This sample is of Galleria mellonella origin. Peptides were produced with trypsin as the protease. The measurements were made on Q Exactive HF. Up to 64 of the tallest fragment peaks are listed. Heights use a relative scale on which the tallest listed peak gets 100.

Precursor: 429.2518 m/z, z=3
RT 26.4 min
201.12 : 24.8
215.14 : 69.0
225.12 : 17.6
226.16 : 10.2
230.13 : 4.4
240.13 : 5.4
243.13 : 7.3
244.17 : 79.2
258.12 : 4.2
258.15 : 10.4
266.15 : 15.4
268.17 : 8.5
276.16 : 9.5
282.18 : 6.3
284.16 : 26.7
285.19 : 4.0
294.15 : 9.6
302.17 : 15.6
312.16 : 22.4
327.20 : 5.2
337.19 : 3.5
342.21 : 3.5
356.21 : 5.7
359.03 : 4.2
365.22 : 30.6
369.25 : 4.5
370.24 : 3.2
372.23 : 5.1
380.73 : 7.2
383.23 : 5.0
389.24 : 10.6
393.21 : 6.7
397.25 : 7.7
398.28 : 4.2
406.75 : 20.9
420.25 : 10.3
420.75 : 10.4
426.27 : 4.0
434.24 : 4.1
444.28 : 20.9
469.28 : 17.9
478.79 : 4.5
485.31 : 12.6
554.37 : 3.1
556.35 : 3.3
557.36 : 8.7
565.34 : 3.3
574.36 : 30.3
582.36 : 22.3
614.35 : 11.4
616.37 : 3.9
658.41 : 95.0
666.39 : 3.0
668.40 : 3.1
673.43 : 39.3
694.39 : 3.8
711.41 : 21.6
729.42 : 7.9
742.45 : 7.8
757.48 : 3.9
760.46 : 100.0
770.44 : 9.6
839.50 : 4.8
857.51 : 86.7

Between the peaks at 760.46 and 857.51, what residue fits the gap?
Between the peaks lies a gap of 97.05, matching proline (P), for which the residue mass is 97.05.

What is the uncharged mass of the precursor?
1284.734 Da; that is (m/z − 1.00728) times 3.

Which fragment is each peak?
760.46	y6
857.51	y7
215.14	a2
673.43	y5
574.36	y4
284.16	int. SVP
201.12	int. LS
312.16	b3-H2O
582.36	int. PSVK[+57.0215]I
711.41	int. PSVK[+57.0215]IE
469.28	int. PSVK[+57.0215]
225.12	b2-H2O
302.17	a3
266.15	int. SVP-H2O
485.31	int. SVK[+57.0215]I
389.24	y3
258.15	y2-H2O
420.75	y7-H2O++ M+1
420.25	y7-H2O++
276.16	y2
742.45	y6-H2O
397.25	int. LSVP
243.13	b2
380.73	y6++
372.23	int. SVK[+57.0215]
383.23	int. VPSV
839.50	y7-H2O
478.79	y8++
398.28	int. VK[+57.0215]I
285.19	int. VK[+57.0215]
556.35	y4-H2O

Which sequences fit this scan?
ELSVPSVK[+57.0215]IEK
Chance of being right: 90%